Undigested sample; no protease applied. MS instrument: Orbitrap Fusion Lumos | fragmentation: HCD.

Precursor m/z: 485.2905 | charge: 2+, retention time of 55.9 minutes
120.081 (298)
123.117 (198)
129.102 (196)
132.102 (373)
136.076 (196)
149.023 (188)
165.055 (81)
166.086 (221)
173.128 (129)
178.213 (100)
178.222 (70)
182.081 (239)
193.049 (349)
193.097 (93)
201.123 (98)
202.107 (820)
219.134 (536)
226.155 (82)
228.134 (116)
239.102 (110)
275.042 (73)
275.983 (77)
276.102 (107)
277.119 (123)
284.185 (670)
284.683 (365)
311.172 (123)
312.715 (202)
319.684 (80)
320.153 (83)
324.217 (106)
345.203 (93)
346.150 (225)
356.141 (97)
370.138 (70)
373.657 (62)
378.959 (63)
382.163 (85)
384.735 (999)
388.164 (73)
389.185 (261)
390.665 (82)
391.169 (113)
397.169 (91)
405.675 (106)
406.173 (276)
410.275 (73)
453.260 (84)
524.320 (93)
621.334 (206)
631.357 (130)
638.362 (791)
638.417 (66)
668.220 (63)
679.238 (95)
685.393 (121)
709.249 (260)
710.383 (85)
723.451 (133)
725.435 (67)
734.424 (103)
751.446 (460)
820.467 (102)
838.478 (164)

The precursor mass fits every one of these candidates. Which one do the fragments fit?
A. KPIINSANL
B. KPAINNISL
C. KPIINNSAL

Candidate B: KPAINNISL.

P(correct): 0.99
Peak identities:
mz,ion
638.362,b6
219.134,y2
751.446,b7
132.102,y1
621.334,b6-NH3
838.478,b8
723.451,a7
311.172,b6-NH3(2+)
734.424,b7-NH3
820.467,b8-H2O
201.123,y2-H2O
524.320,b5
226.155,b2
319.684,b6(2+)
410.275,b4